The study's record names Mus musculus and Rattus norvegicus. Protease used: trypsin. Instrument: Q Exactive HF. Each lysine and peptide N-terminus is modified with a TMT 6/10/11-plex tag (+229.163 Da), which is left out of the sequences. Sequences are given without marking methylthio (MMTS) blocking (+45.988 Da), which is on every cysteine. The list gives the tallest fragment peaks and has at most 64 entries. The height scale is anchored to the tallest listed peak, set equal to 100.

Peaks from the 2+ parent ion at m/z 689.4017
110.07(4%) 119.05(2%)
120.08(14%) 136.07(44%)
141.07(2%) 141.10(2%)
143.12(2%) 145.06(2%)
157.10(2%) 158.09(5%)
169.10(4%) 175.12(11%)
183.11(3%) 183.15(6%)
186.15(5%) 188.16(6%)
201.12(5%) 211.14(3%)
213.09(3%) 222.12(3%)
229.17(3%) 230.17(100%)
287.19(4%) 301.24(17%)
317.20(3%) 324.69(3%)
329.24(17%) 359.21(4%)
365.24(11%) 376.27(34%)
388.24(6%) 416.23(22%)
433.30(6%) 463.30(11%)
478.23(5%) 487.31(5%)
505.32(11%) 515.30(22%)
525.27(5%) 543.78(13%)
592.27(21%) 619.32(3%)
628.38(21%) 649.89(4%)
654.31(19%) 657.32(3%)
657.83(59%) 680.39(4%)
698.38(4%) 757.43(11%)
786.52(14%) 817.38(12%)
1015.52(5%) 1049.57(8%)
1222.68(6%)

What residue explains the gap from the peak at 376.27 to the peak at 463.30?
They sit 87.03 apart, and that matches serine (S) (residue mass 87.03).

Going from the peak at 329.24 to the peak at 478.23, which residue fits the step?
A difference of 148.99 is observed; it matches cysteine (C) with methylthio (MMTS) blocking, residue mass 149.00.

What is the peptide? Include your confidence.
VCNPIISK
Reliability: 0.98

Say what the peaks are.
whole tag (230.17), a1 (301.24), b1 (329.24), y1 (376.27), y2 (463.30), b2 (478.23), b3 (592.27), prec-H2O++ (680.39), y5 (786.52), y7 (1049.57)